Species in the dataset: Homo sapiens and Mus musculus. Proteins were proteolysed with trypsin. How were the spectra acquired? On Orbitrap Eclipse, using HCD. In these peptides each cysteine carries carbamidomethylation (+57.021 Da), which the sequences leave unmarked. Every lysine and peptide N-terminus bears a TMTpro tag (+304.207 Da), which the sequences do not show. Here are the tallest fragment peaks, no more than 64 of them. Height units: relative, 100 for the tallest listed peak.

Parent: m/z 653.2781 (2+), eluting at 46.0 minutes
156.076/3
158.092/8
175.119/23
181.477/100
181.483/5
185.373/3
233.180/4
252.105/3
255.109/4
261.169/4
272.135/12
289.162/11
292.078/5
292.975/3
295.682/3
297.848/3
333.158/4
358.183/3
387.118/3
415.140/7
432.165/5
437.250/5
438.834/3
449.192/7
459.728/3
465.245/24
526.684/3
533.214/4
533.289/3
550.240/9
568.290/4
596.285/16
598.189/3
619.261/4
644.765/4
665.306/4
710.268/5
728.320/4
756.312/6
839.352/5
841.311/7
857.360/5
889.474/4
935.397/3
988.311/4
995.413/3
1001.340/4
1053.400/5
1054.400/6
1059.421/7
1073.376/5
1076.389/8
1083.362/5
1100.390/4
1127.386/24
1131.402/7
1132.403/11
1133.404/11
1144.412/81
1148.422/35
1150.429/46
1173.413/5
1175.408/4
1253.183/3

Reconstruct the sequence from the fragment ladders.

Precursor m/z 653.2781, charge 2+, neutral mass 1304.542 Da.

Starting from water plus a proton (19.018), the y series reads from the C-terminus:
y1 175.119: +156.101 = R
y2 289.162: +114.043 = N
y3 449.192: +160.030 = C(+57.02)
y4 550.240: +101.048 = T
y5 710.268: +160.028 = C(+57.02)
y6 841.311: +131.043 = M
Taking the last y ion from MH+ leaves 464.24 = C(+57.02) with the terminal +304.21

For the b series, read from the N-terminus and start from a proton (1.007):
b1 465.245: +464.238 = C(+57.02) with the terminal +304.21
b2 596.285: +131.040 = M
b3 756.312: +160.027 = C(+57.02)
b4 857.360: +101.048 = T
The whole peptide (MH+ - H2O) lies 430.18 above the last b ion, matching residues not identified by this step

This spectrum was matched to CMCTCNR, which has a computed mass of 1304.542 Da.

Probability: 99%
Assignments: {"y1+": 175.119, "y2+": 289.162, "y3+": 449.192, "y4+": 550.240, "y5+": 710.268, "y6+": 841.311, "b1+": 465.245, "b2+": 596.285, "b3+": 756.312, "b4+": 857.360, "y1-NH3+": 158.092, "y2-NH3+": 272.135, "y3-NH3+": 432.165, "y4-NH3+": 533.214, "b4-H2O+": 839.352, "a1+": 437.250, "a2+": 568.290, "a3+": 728.320, "parent-NH3++": 644.765}